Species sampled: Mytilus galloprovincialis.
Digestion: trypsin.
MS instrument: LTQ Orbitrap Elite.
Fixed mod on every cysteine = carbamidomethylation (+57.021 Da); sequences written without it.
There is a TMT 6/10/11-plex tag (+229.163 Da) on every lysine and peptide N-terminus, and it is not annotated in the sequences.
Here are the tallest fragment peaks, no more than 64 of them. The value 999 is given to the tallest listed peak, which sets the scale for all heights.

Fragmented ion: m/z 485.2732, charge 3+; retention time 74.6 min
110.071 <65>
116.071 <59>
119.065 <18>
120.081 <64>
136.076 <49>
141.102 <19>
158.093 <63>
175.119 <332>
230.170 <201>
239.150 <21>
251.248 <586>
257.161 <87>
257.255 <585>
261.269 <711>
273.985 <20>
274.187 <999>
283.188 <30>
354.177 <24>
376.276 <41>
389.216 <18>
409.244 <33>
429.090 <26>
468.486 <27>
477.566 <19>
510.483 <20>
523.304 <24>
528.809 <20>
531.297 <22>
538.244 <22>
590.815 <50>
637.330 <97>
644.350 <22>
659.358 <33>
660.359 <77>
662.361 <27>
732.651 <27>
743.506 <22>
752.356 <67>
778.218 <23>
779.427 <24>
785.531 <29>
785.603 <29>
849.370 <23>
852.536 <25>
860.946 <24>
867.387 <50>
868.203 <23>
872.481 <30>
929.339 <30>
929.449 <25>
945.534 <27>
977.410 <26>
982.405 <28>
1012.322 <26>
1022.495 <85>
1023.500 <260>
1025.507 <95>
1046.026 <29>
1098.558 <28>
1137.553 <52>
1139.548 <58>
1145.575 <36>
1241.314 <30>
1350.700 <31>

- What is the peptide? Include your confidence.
  KDDFTDVR
Probability: 99%
Close rivals: none close

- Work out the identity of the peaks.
  * 120.081 = F immonium
* 158.093 = y1-NH3
* 175.119 = y1
* 230.170 = tag ion
* 257.161 = y2-NH3
* 274.187 = y2
* 389.216 = y3
* 409.244 = b3^2
* 590.815 = b6^2
* 637.330 = y5
* 752.356 = y6
* 849.370 = y7-H2O
* 867.387 = y7

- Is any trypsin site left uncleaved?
  1, on the C-terminal side of K1.

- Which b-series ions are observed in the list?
  b3 and b6.

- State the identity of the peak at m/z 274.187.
  Peak at m/z 274.187, assigned y2: the last 2 residues (VR), charge 1+.